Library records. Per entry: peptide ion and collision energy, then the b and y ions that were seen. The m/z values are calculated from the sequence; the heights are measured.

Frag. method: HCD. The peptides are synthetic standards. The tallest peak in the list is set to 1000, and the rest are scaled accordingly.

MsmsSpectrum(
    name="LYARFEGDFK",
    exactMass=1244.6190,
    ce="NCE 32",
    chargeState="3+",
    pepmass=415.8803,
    productMz=np.array([294.181, 147.113, 566.775, 485.243, 277.155, 742.341, 466.230, 952.452, 409.208, 969.479, 898.442, 595.272]),
    i=np.array([1000, 595, 388, 302, 71, 58, 51, 28, 15, 15, 11, 10]),
    label=["y2", "y1", "y9^2", "y8^2", "b2", "y6", "y4", "b8", "y3", "y8", "y7", "y5"]
)

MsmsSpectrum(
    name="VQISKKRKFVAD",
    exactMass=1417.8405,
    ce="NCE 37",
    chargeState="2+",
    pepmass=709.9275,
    productMz=np.array([228.134, 1191.721, 1078.637, 596.364, 558.356, 735.415, 863.510, 991.605, 607.890, 660.393, 539.822, 205.082]),
    i=np.array([1000, 562, 541, 231, 231, 180, 172, 169, 166, 133, 109, 101]),
    label=["b2", "y10", "y9", "y10^2", "b9^2", "y6", "y7", "y8", "b10^2", "y11^2", "y9^2", "y2"]
)

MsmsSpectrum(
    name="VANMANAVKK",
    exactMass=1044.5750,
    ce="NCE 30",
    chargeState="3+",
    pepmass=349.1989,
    productMz=np.array([630.393, 275.208, 147.113, 559.356, 285.156, 761.434, 171.113, 445.313, 374.276, 438.242, 381.221, 487.233, 875.477, 473.761]),
    i=np.array([1000, 626, 579, 547, 436, 413, 348, 314, 205, 159, 99, 65, 59, 59]),
    label=["y6", "y2", "y1", "y5", "b3", "y7", "b2", "y4", "y3", "y8^2", "y7^2", "b5", "y8", "y9^2"]
)